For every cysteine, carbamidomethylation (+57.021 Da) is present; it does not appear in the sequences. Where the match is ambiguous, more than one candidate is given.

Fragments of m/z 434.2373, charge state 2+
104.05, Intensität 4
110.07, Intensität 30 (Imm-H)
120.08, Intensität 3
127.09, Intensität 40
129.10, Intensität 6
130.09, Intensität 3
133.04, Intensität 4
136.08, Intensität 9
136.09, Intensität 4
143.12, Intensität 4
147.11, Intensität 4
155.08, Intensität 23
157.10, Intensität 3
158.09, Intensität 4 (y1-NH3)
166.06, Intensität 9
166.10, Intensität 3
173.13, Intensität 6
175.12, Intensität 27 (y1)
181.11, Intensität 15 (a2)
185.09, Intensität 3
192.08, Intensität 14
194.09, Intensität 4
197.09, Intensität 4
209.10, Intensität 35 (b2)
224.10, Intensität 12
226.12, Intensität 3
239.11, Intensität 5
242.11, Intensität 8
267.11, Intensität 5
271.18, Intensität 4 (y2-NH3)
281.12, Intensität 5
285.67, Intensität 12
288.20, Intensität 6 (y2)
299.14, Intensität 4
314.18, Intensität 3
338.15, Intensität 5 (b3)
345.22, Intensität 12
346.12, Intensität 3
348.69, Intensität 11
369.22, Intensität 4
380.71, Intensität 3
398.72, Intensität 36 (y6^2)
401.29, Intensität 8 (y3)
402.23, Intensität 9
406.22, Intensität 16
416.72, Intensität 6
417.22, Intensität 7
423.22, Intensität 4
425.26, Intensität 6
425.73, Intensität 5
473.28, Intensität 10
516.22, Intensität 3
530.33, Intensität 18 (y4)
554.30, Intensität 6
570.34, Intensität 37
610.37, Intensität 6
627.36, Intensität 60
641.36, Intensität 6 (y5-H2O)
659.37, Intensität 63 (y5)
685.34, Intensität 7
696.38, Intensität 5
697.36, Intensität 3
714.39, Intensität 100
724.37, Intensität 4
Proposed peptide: AHEELLR
How sure: confident, 99%
Also possible: none in contention
Formula: C37H62N12O12
Precursor error: -1.1 ppm
Intensity explained: 32%
Bonds covered: 6 of 6
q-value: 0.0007
Protein: Microfibrillar-associated protein 2 (MFAP2, P55001)
Precursor neutral mass: 866.460 Da
Cleavage: one end was not made by the enzyme

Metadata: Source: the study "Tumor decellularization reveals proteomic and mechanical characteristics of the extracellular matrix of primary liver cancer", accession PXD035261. Organism of origin: Homo sapiens. The sample was digested using trypsin. Acquisition details: instrument Orbitrap Fusion Lumos, fragmentation HCD.